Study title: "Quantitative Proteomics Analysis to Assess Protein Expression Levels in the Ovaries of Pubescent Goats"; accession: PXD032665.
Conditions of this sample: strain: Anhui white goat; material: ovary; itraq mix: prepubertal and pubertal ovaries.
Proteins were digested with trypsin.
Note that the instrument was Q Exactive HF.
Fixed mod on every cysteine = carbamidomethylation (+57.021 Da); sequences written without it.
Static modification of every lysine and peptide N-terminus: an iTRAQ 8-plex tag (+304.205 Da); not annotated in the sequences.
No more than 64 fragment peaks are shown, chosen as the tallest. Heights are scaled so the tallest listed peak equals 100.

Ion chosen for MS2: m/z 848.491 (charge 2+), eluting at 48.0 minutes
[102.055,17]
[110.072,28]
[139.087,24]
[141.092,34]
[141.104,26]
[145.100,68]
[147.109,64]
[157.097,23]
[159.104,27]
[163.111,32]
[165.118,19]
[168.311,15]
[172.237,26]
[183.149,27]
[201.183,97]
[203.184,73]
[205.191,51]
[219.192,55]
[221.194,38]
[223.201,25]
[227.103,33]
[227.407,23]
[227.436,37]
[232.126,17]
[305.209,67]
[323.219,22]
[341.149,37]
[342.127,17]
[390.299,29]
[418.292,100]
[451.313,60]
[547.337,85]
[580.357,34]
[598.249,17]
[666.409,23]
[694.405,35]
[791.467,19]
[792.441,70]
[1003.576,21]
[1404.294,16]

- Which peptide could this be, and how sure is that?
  {"IEFPLPDEK": "secure"}

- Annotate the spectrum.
  102.055 (immonium E), 305.209 (intact tag), 342.127 (PDE internal), 390.299 (a1), 418.292 (b1), 451.313 (y1), 547.337 (b2), 580.357 (y2), 666.409 (a3), 694.405 (b3), 791.467 (b4), 792.441 (y4)

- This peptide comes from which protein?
  26S proteasome regulatory subunit 4 (PSMC1, A0A452EY56), residues 351 to 359; number of other genes with the same peptide: 1.

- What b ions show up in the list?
  b1, b2, b3 and b4.

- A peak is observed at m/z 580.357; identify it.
  m/z 580.357: y2, the last 2 residues (EK), charge 1+.

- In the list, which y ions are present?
  y1, y2 and y4.